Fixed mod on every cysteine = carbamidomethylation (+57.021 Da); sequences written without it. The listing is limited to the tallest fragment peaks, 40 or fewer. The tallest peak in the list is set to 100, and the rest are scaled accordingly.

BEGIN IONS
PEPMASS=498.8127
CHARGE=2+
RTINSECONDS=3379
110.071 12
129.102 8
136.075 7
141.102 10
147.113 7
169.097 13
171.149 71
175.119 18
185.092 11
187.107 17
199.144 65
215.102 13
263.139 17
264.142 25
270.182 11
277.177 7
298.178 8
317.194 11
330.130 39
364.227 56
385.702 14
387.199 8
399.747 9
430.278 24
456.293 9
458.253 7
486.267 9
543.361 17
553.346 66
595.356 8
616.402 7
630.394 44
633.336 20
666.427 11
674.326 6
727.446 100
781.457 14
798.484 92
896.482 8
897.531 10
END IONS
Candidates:
1) VVAPSIIAAR (prob. 99%)
PTMs: none | Bonds covered: 7 of 9 | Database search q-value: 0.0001 | Stretches of unproven order: none
Explained peaks: internal AP-CO at 141.102, internal AP at 169.097, a2 at 171.149, y1 at 175.119, internal PS at 185.092, b2 at 199.144, b3 at 270.182, internal PSI at 298.178, y3 at 317.194, y7²⁺ at 364.227, y8²⁺ at 399.747, y4 at 430.278, y5 at 543.361, y6 at 630.394, y7 at 727.446, y8-NH3 at 781.457, y8 at 798.484
Likely interfering peptide: VDDLPPALR (2+, m/z 498.28): b2 at 215.102, b3 at 330.130, y4 at 456.293, y5 at 553.346, y6 at 666.427, y8 at 896.482

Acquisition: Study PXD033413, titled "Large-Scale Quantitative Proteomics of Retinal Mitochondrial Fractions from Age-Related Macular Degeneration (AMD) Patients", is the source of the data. The sample comes from Homo sapiens. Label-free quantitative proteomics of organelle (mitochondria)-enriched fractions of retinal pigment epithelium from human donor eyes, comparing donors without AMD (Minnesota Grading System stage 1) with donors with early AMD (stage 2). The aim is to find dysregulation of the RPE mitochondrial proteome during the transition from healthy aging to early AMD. Sample details: material: retinal pigment epithelium, organelle-enriched fraction; clinical group: early AMD (Minnesota Grading System stage 2). Proteolysis: trypsin. Mass spectrometer: Orbitrap Fusion Lumos.